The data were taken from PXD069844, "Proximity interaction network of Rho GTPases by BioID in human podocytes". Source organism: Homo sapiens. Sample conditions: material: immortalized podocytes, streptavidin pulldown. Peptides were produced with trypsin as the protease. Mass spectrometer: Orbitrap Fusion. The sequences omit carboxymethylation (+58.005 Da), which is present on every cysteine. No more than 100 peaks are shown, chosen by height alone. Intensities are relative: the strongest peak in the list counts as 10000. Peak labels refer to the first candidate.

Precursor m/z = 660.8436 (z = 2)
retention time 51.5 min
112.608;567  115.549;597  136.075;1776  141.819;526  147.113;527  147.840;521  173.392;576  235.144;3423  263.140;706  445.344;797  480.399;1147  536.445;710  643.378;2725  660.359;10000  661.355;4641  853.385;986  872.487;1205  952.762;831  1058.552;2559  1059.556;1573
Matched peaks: 147.113 is y1 +K; 643.378 is y6; 872.487 is y8 +TQ; 1058.552 is y10 +GE; 263.140 is b2 +YV; 235.144 is a2; 136.075 is immonium Y; 1059.556 is y10 13C
Possible peptides:
  YVGETQPTGQIK: 90%
Modified residues: none
Chemical formula: C58H93N15O20
Calculated monoisotopic mass: 1319.6721 Da
Mass error: +0.4 ppm
Matched intensity: 40%
Organism: Homo sapiens
Observed mass: 1319.673 Da